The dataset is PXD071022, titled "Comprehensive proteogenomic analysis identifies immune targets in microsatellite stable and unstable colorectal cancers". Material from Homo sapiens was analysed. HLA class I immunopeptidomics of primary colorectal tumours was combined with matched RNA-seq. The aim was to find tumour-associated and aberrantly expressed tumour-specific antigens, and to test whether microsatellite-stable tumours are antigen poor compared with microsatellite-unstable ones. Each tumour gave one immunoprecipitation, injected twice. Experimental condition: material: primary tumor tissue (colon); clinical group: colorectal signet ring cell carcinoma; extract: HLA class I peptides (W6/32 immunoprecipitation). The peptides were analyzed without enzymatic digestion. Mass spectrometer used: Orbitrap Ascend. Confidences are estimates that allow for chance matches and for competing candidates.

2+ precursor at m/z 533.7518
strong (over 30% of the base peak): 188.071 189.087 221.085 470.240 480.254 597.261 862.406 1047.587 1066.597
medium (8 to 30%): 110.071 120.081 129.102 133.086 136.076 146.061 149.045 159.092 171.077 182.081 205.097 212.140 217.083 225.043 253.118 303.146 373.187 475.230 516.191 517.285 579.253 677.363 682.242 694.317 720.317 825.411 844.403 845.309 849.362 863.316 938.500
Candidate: TEHTQPPAW
Reliability: 90%
Modified residues: none
Monoisotopic mass: 1065.4880 Da
Precursor mass error: +1.0 ppm
Explained intensity: 25%
Bonds covered: 3 of 8
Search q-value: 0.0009
Protein: ADP-ribosylation factor GTPase-activating protein 2 (ARFGAP2, Q8N6H7)
Precursor neutral mass: 1065.489 Da
Order not fixed by the main ion series: T1-Q5, P7-A8
Identified fragments:
205.097,y1 +W
373.187,y3 +PA
470.240,y4 +P
597.261,b5
694.317,b6 +P
862.406,b8 +PA
579.253,b5-H2O
844.403,b8-H2O
110.071,imm H
159.092,imm W